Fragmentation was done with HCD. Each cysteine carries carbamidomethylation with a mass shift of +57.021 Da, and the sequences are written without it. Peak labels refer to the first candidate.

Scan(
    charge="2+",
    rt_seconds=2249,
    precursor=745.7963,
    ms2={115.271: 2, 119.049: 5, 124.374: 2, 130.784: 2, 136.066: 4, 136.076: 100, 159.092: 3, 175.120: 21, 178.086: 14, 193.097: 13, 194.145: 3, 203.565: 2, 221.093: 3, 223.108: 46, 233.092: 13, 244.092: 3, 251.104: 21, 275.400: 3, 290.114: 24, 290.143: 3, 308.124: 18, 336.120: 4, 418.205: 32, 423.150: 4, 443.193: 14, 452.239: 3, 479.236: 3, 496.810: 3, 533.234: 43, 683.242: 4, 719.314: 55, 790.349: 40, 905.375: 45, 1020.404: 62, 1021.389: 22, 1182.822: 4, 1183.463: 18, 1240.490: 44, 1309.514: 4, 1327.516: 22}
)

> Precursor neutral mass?
1489.578 Da, i.e. (m/z − 1.00728) × 2.

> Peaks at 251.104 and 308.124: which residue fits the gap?
Delta = 57.020; match: glycine (G) (residue mass 57.021).

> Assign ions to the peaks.
136.08 = immonium Y, 159.09 = immonium W, 175.12 = y1, 193.10 = internal GY-28, 221.09 = internal GY, 223.11 = a2, 233.09 = b2-18, 244.09 = internal DQ, 251.10 = b2, 290.11 = b3-18, 290.14 = y2, 308.12 = b3, 336.12 = internal GYD, 418.21 = y3, 423.15 = internal SGYD, 533.23 = y4, 683.24 = b6-18, 719.31 = y5, 790.35 = y6, 905.38 = y7, 1020.40 = y8, 1183.46 = y9, 1240.49 = y10, 1309.51 = y11-18, 1327.52 = y11

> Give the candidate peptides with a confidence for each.
- YSGYDDAWDQDR: 0.99

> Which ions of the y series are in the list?
y1, y2, y3, y4, y5, y6, y7, y8, y9, y10 and y11.

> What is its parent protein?
DNA-directed RNA polymerases I and III subunit RPAC1 (POLR1C, O15160), residues 33 to 44.

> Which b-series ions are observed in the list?
b2 and b3.